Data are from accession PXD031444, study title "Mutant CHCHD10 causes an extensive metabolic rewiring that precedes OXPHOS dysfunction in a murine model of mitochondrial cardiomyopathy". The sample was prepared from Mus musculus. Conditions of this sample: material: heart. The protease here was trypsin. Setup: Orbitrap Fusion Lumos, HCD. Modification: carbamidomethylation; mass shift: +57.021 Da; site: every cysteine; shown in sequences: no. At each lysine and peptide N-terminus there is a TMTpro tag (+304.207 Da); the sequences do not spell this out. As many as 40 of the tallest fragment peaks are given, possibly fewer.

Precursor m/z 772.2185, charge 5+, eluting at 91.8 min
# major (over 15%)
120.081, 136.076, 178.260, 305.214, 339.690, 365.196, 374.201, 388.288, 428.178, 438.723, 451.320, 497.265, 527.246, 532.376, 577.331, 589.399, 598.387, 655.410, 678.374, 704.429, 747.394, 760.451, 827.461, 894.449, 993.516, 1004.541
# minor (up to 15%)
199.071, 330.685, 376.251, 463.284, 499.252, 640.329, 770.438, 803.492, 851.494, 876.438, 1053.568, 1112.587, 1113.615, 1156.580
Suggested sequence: ASNTSEVYFDGVKVPSENVLGEVGDGFK, probability 0.99
Formula: C154[13C]21H273N35[15N]6O55; Mass error: +5.4 ppm; Share of listed intensity explained: 68%; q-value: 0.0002; Organism: Mus musculus; Order not shown by the fragments: S5-E6, F9-V14, P15-L20, G21-V23
Ion assignments: imm. F = 120.081, imm. Y = 136.076, cleaved tag = 305.214, b(1) = 376.251, int. PSEN = 428.178, y(1) = 451.320, b(2) = 463.284, int. PSENV = 527.246, int. VK = 532.376, b(3) = 577.331, int. GVK = 589.399, y(2) = 598.387, int. PSENVL = 640.329, y(3) = 655.410, b(4) = 678.374, int. DGVK = 704.429, b(5)-H2O = 747.394, y(4) = 770.438, y(5) = 827.461, b(6)-H2O = 876.438, b(6) = 894.449, b(7) = 993.516, b(14)++ = 1053.568, y(8) = 1112.587, b(8) = 1156.580